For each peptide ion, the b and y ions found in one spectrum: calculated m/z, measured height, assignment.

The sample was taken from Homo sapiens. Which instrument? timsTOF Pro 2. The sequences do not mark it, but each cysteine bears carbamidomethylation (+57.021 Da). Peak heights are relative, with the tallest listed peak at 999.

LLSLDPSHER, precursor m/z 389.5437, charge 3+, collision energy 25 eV
264.630 999 y4(2+)
313.156 733 y5(2+)
427.212 633 y7(2+)
441.220 488 y3
496.756 233 b9(2+)
528.253 522 y4
625.305 644 y5
740.332 422 y6

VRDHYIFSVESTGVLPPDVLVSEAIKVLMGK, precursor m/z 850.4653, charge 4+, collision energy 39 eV
335.175 293 y3
336.167 450 b5(2+)
392.709 428 b6(2+)
430.275 342 y8(2+)
448.259 257 y4
466.243 514 b7(2+)
508.263 278 b4
509.759 178 b8(2+)
538.313 342 y10(2+)
547.327 257 y5
559.293 157 b9(2+)
623.814 385 b10(2+)
644.389 164 y12(2+)
667.330 71 b11(2+)
671.326 250 b5
675.422 185 y6
693.923 350 y13(2+)
717.854 407 b12(2+)
746.365 164 b13(2+)
784.410 278 b6
788.506 150 y7
795.899 314 b14(2+)
799.963 78 y15(2+)
848.489 999 y16(2+)
852.441 285 b15(2+)
859.543 78 y8
905.031 164 y17(2+)
931.478 342 b7
954.566 378 y18(2+)
983.076 178 y19(2+)
1007.007 464 b18(2+)
1018.510 93 b8
1033.600 228 y20(2+)
1075.618 300 y10
1077.116 86 y21(2+)
1117.579 100 b9
1141.637 71 y22(2+)
1174.686 143 y11
1246.621 328 b10
1287.771 157 y12
1501.866 86 y14

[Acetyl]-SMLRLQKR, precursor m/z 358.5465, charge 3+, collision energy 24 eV
303.214 285 y2
350.732 59 y5(2+)
374.174 236 b3
407.275 999 y6(2+)
431.272 118 y3
472.795 387 y7(2+)
544.357 279 y4

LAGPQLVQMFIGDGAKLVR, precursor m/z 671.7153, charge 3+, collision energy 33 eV
258.187 538 y4(2+)
293.705 999 y5(2+)
387.271 121 y3
408.240 472 y8(2+)
464.782 241 y9(2+)
467.261 637 b5
538.317 241 y10(2+)
580.345 527 b6
603.837 812 y11(2+)
643.425 110 y6
667.866 318 y12(2+)
717.400 132 y13(2+)
773.942 121 y14(2+)
815.473 384 y8
886.498 505 y16(2+)
915.009 263 y17(2+)
928.557 680 y9
938.513 230 b9
1075.626 516 y10
1206.666 241 y11
1433.793 110 y13

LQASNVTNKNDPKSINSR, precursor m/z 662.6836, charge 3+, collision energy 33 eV
313.187 400 b3
376.194 218 y3
400.219 472 b4
401.233 999 y7(2+)
458.746 218 y8(2+)
489.278 327 y4
514.262 536 b5
515.767 636 y9(2+)
576.310 763 y5
579.815 209 y10(2+)
593.297 636 b11(2+)
613.330 436 b6
687.360 654 y12(2+)
704.405 100 y6
714.378 245 b7
736.894 754 y13(2+)
793.916 345 y14(2+)
801.458 672 y7
837.432 409 y15(2+)
872.950 708 y16(2+)
916.485 400 y8
936.980 127 y17(2+)
1030.528 100 y9
1158.623 309 y10
1185.586 91 b11
1373.713 291 y12

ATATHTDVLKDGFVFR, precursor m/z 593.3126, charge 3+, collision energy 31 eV
322.187 268 y2
421.256 231 y3
434.737 287 y7(2+)
482.236 231 b5
491.279 629 y8(2+)
540.814 351 y9(2+)
568.324 500 y4
577.296 250 b11(2+)
583.283 231 b6
598.327 740 y10(2+)
625.346 999 y5
648.851 731 y11(2+)
698.310 657 b7
717.380 805 y12(2+)
740.373 666 y6
767.904 231 y13(2+)
797.379 213 b8
803.423 268 y14(2+)
853.947 407 y15(2+)
868.468 213 y7
910.463 92 b9
981.552 120 y8
1038.558 111 b10
1195.647 222 y10
1296.695 416 y11